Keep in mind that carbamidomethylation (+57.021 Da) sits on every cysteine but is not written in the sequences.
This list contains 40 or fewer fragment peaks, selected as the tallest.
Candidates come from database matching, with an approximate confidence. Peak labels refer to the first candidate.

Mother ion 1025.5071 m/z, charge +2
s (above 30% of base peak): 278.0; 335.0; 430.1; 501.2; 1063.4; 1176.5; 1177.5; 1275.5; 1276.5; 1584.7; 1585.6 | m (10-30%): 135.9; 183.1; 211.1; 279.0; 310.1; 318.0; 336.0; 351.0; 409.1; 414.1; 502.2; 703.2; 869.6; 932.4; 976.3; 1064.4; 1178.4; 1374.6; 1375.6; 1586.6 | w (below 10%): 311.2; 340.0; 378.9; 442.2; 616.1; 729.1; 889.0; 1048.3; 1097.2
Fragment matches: 430.1 = y4; 501.2 = y5; 616.1 = y6; 703.2 = y7; 976.3 = y9; 1063.4 = y10; 1176.5 = y11; 1275.5 = y12; 1374.6 = y13; 1584.7 = y15; 278.0 = b2; 335.0 = b3; 318.0 = b3-NH3; 135.9 = immonium Y; 502.2 = y5 M+1; 1064.4 = y10 M+1; 1177.5 = y11 M+1; 1276.5 = y12 M+1; 1375.6 = y13 M+1; 1585.6 = y15 M+1
Possible identities:
  NYGMPLVVLSSWSDAPGTR (confidence 0.99)
Modifications: none
Elemental formula: C91H140N24O28S
Theoretical neutral mass: 2048.9990 Da
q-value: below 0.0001
Species: Trichodesmium erythraeum
Measured neutral mass: 2049.000 Da
Order not shown by the fragments: N1-Y2, P5-L6, S11-W12, P16-R19

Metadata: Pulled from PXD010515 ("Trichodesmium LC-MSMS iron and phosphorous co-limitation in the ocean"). The biological source of the sample is Trichodesmium erythraeum IMS101. Conditions of this sample: strain: IMS101. The proteins were cleaved with trypsin. The instrument was Orbitrap Fusion. Expect fragment mass errors of up to 0.5 m/z.